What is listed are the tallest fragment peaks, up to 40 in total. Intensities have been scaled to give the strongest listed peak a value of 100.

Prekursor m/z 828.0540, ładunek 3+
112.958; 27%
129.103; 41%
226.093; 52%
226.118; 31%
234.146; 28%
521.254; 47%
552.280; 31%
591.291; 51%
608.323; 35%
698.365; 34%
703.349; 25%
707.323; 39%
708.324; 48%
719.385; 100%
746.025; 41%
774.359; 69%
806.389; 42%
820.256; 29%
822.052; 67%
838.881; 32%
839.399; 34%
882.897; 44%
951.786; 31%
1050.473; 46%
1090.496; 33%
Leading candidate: RESAFKPTGESNQDEVGEEASSK
Assignment confidence: fairly high
Modifications: none | Error: +5.9 ppm | Matched intensity: 55% | Backbone bonds with an ion: 8 of 22 | Source protein: Synemin (SYNM, A0ABM5EWV9) | Location: 682-704 | Residues whose order the peaks leave open: R1-F5, P7-E10, S11-D14, G17-E18, E19-S21, S22-K23
Fragment annotation: y2 +SK 234.15 | y5 +EAS 521.25 | y7 +GE 707.32 | y8 +V 806.39 | b5 591.29 | b6 +K 719.39 | b10++ 552.28 | b14++ 774.36 | b15++ +E 838.88 | y1-H2O 129.10 | y21-NH3++ 1090.50 | precursor-H2O+++ 822.05

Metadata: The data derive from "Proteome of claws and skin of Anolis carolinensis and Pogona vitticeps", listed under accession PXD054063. Species listed for the study: Anolis carolinensis and Pogona vitticeps. Tissue lysed in urea/thiourea/CHAPSO/DTT at 70 °C, homogenized, reduced, alkylated, SP3 bead cleanup, trypsin/LysC digestion, SPE; nano-LC Ultimate 3000 with Orbitrap Exploris 480 and FAIMS. Digestion: trypsin. Acquired on Orbitrap Exploris 480 with HCD.